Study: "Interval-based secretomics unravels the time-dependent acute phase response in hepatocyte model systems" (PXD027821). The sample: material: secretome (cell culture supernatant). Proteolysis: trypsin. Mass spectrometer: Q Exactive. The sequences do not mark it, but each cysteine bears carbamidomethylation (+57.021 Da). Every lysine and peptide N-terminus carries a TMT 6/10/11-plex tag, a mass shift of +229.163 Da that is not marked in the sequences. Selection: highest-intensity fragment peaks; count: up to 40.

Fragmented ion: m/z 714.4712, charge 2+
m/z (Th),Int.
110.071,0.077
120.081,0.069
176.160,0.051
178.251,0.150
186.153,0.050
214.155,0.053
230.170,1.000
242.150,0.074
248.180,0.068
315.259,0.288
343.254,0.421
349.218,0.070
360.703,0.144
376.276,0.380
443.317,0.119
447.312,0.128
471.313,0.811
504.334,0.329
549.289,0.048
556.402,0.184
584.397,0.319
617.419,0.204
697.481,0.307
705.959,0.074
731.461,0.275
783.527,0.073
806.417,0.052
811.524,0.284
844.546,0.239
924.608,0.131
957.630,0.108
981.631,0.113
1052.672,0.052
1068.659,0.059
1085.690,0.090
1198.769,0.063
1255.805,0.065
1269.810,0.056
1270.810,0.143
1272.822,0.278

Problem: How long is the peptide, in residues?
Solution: 9 residues long.

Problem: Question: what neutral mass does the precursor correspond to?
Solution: Taking the proton mass 1.00728 off the m/z and then multiplying by 2 gives 1426.928 Da.

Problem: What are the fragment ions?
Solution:
| m/z | ion |
|---|---|
| 214.155 | int(QI-CO) |
| 230.170 | cleaved tag |
| 242.150 | int(QI) |
| 315.259 | a1 |
| 343.254 | b1 |
| 376.276 | y1 |
| 443.317 | a2 |
| 447.312 | y2 |
| 471.313 | b2 |
| 504.334 | y3 |
| 556.402 | a3 |
| 584.397 | b3 |
| 617.419 | y4 |
| 697.481 | b4 |
| 705.959 | prec-NH3 2+ |
| 731.461 | y5 |
| 783.527 | a5 |
| 811.524 | b5 |
| 844.546 | y6 |
| 924.608 | b6 |
| 957.630 | y7 |
| 981.631 | b7 |
| 1052.672 | b8 |
| 1068.659 | y8-NH3 |
| 1085.690 | y8 |

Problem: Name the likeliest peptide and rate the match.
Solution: LQILNLGAK
Assignment confidence: 99%